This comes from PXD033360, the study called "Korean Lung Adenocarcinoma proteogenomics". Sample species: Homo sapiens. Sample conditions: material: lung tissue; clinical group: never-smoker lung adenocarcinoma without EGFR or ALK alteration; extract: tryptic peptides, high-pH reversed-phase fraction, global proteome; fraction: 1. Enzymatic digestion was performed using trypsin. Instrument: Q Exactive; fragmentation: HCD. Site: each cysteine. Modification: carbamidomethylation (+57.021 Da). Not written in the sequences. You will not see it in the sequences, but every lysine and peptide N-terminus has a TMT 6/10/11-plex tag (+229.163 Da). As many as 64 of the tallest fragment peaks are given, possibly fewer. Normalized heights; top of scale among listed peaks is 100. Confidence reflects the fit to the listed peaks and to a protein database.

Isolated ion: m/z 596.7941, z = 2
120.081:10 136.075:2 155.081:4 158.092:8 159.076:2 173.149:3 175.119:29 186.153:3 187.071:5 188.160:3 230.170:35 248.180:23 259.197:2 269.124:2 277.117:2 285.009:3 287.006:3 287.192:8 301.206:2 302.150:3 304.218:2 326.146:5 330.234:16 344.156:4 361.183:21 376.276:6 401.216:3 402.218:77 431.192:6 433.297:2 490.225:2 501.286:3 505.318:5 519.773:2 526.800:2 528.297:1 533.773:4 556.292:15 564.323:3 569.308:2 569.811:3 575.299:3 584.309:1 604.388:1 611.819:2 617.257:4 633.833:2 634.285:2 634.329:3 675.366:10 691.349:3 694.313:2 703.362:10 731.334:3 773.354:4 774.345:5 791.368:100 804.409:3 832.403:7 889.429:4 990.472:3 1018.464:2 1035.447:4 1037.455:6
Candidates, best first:
* GDPGFEGER (prob. 99%)
Molecular formula: C48[13C]4H78N13[15N]O18
Calculated mass: 1191.5723 Da
Matched intensity: 75%
Source protein: Collagen alpha-1(VI) chain (COL6A1, P12109)
Location: 263-271
Species: Homo sapiens
Measured neutral mass: 1191.574 Da
Fragment assignments:
120.081 10 imm F
136.075 2 unassigned
155.081 4 int PG
158.092 8 y1-NH3
159.076 2 int EG-CO
173.149 3 unassigned
175.119 29 y1
186.153 3 unassigned
187.071 5 int EG
188.160 3 unassigned
230.170 35 intact tag
248.180 23 unassigned
259.197 2 a1
269.124 2 unassigned
277.117 2 int FE
285.009 3 unassigned
287.006 3 unassigned
287.192 8 b1
301.206 2 unassigned
302.150 3 int PGF
304.218 2 unassigned
326.146 5 unassigned
330.234 16 unassigned
344.156 4 y3-NH3
361.183 21 y3
376.276 6 unassigned
401.216 3 unassigned
402.218 77 b2
431.192 6 int PGFE
433.297 2 unassigned
490.225 2 y4
501.286 3 unassigned
505.318 5 unassigned
519.773 2 unassigned
526.800 2 unassigned
528.297 1 a4
533.773 4 unassigned
556.292 15 b4
564.323 3 unassigned
569.308 2 unassigned
569.811 3 unassigned
575.299 3 unassigned
584.309 1 unassigned
604.388 1 unassigned
611.819 2 unassigned
617.257 4 int PGFEGE
633.833 2 unassigned
634.285 2 unassigned
634.329 3 unassigned
675.366 10 a5
691.349 3 unassigned
694.313 2 y6
703.362 10 b5
731.334 3 unassigned
773.354 4 y7-H2O
774.345 5 y7-NH3
791.368 100 y7
804.409 3 a6
832.403 7 b6
889.429 4 b7
990.472 3 a8
1018.464 2 b8
1035.447 4 unassigned
1037.455 6 unassigned